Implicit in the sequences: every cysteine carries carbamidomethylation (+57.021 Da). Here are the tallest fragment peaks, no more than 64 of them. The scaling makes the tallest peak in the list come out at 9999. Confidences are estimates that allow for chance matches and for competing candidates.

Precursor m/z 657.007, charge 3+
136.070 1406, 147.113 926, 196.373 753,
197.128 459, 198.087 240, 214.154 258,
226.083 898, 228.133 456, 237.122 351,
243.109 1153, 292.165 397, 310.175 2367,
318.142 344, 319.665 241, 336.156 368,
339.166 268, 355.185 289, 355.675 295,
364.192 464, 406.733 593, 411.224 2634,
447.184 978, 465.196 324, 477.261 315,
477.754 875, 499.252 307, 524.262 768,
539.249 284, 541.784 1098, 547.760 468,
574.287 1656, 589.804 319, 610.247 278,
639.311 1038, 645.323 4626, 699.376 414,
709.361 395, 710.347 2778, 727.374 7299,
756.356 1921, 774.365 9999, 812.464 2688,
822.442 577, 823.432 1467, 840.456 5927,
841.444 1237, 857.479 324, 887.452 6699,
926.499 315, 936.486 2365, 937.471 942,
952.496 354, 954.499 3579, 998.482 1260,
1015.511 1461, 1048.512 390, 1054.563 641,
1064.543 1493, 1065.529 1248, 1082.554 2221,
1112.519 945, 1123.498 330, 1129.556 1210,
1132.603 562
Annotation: 774.365: y6+ | 727.374: b6+ | 887.452: y7+ | 840.456: b7+ | 645.323: y5+ | 954.499: b8+ | 710.347: b6-NH3+ | 812.464: a7+ | 411.224: y3+ | 310.175: y2+ | 936.486: b8-H2O+ | 1082.554: b9+ | 756.356: y6-H2O+ | 574.287: y4+ | 1064.543: b9-H2O+ | 823.432: b7-NH3+ | 1015.511: y8+ | 998.482: y8-NH3+ | 1065.529: b9-NH3+ | 1129.556: y9+ | 243.109: int NQ | 541.784: b9++ | 639.311: b5-NH3+ | 1112.519: y9-NH3+ | 937.471: b8-NH3+ | 147.113: y1+ | 477.754: b8++ | 1054.563: a9+ | 822.442: b7-H2O+ | 364.192: b6++ | 228.133: int LN | 699.376: a6+ | 292.165: y2-H2O+ | 709.361: b6-H2O+ | 336.156: int AYT | 318.142: int AYT-H2O | 465.196: int EAYT | 499.252: y8-H2O++ | 355.675: b6-NH3++ | 355.185: b6-H2O++ | 214.154: a2+ | 319.665: b5-H2O++
Leading candidate: QLREEALNQLEAYTYK
Assignment confidence: 99%
Also possible: none
Modified residues: none | Formula: C87H137N23O29 | Monoisotopic mass: 1967.9953 Da | Matched intensity: 87% | Stretches of unproven order: Q1-A6

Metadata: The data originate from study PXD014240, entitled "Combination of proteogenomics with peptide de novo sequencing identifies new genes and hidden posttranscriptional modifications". Species: Sordaria macrospora. Experimental condition: strain: R19027 (wild type); genotype: wild type; genome: PRJNA391581; material: mycelium; time: 7 days; medium: BMM liquid medium; method: trypsin digestion, pH 8. Digestion enzyme: trypsin.